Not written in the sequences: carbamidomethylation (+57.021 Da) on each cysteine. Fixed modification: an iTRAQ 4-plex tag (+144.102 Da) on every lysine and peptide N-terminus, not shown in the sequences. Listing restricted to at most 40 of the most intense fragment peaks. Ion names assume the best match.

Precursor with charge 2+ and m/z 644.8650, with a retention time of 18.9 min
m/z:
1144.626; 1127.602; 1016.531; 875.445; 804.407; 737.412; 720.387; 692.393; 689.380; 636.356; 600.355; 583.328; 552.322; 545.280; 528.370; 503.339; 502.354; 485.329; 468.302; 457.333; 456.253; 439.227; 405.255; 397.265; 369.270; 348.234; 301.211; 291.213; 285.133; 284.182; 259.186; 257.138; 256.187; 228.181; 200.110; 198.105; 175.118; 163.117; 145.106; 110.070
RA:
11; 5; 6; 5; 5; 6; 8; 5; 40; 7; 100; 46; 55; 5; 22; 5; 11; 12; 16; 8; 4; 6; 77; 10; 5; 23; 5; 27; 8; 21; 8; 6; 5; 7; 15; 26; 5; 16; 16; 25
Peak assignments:
y1: 291.213
y2: 348.234
y3: 405.255
y4: 552.322
y5: 689.380
y6: 804.407
y7: 875.445
b1: 301.211
b3: 485.329
b4: 600.355
b5: 737.412
b2-NH3: 397.265
b3-NH3: 468.302
b4-NH3: 583.328
b5-NH3: 720.387
a3: 457.333
p-NH3^2: 636.356
HF-CO internal: 257.138
HF internal: 285.133
Imm-H: 110.070
intact tag: 145.106
Ranked matches:
- RLADHFGGK | very likely
PTMs: only the fixed ones | Precursor error: -10.6 ppm | Backbone bonds with an ion: 8 of 8 | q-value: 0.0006 | Measured neutral mass: 1287.715 Da

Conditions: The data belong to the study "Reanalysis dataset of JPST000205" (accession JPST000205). The sample derives from Homo sapiens. Sample conditions: strain: HCT116; material: cells; health: colorectal cancer; itraq mix: metastatic clone (116, 117) vs non-metastatic parent clone (114, 115). Protein cleavage by trypsin. The data come from LTQ Orbitrap Velos.